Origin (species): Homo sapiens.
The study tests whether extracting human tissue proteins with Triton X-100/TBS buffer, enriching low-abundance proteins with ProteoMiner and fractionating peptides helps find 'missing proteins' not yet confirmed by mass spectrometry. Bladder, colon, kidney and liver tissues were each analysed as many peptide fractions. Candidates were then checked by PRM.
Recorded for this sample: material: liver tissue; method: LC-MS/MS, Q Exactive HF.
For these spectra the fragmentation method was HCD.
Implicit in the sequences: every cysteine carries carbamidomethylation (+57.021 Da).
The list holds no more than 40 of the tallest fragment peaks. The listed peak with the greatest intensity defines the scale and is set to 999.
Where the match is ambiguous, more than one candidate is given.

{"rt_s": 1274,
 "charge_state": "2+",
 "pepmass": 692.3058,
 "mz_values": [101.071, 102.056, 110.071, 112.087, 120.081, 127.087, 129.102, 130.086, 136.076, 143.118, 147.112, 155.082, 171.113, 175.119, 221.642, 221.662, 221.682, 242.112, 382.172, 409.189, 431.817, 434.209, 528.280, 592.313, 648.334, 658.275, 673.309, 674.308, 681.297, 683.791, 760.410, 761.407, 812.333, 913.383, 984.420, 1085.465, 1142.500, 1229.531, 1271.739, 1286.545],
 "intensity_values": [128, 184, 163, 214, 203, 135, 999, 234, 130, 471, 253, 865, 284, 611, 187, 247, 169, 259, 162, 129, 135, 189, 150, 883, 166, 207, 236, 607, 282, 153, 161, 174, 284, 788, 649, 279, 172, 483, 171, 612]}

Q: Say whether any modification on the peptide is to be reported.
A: No reportable modification.

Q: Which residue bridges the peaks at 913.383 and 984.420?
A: A gap of 71.037 fits alanine (A), residue mass 71.037.

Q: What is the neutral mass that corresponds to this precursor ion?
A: 1382.597 Da, found by subtracting 1.00728 from the m/z and multiplying the difference by 2.

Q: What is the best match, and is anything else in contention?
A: PGSGTATMMNSSSR (99%)

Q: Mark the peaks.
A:
- b2, 155.08
- y8, 913.38
- y9, 984.42
- y13, 1286.55
- y1, 175.12
- y12, 1229.53
- y7, 812.33
- y6, 681.30
- y10, 1085.47
- b3, 242.11
- R-NH3 immonium, 112.09
- y11, 1142.50
- b5-H2O, 382.17
- prec-NH3++, 683.79
- a2, 127.09